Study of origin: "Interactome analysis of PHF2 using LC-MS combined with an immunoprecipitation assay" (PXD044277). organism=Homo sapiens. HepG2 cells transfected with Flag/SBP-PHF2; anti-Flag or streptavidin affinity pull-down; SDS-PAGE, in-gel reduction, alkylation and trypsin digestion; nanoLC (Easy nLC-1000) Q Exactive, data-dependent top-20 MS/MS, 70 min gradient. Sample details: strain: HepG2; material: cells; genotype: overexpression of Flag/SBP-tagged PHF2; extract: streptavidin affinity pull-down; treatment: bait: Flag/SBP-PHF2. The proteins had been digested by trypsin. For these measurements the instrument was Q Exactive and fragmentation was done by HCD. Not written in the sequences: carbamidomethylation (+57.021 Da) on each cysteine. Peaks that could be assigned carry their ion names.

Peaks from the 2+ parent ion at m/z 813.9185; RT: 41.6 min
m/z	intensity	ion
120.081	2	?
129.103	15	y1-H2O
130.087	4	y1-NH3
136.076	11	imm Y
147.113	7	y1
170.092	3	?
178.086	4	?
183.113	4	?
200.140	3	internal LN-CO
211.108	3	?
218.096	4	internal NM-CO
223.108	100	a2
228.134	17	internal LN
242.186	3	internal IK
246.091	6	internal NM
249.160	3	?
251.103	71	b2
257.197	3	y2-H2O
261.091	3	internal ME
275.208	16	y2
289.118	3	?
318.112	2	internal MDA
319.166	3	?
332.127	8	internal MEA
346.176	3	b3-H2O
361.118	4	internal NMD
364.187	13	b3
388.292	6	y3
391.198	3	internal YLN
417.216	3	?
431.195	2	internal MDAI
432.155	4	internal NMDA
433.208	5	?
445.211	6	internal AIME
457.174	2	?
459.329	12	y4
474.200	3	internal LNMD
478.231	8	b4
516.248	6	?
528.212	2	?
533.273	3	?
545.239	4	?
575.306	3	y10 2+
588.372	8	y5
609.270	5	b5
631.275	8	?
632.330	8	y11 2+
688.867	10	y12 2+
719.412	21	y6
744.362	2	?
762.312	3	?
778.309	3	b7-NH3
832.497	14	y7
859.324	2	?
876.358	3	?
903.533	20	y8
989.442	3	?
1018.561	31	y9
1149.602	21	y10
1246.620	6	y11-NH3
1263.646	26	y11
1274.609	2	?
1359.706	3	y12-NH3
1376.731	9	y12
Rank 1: SYLNMDAIMEAIKK
Posterior probability: 0.99
Formula: C71H119N17O22S2 | Intensity explained: 88% | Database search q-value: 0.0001 | Residues whose order the peaks leave open: S1-Y2